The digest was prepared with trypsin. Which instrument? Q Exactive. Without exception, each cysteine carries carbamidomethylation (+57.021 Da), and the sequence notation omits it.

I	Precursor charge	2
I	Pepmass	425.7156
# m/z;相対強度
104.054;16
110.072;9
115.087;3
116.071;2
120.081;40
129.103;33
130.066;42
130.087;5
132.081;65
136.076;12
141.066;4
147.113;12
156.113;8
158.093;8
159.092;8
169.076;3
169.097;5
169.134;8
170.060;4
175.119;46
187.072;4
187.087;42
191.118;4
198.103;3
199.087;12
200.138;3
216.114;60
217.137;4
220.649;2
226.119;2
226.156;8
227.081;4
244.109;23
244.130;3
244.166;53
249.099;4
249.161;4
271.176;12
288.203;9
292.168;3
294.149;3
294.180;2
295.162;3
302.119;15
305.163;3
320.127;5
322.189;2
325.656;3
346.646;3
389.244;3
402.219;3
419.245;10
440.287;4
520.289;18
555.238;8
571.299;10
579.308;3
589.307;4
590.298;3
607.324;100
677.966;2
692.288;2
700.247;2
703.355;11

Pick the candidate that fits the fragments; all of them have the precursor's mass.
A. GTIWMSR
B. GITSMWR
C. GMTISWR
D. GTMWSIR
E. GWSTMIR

E fits best.

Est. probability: 99%
Marked peaks: 104.054 imm(M), 158.093 y1-NH3, 159.092 imm(W), 175.119 y1, 216.114 a2, 244.109 b2, 271.176 y2-NH3, 288.203 y2, 295.162 y5-H2O++, 302.119 internal-STM-H2O, 320.127 internal-STM, 402.219 y3-NH3, 419.245 y3, 520.289 y4, 589.307 y5-H2O, 590.298 y5-NH3, 607.324 y5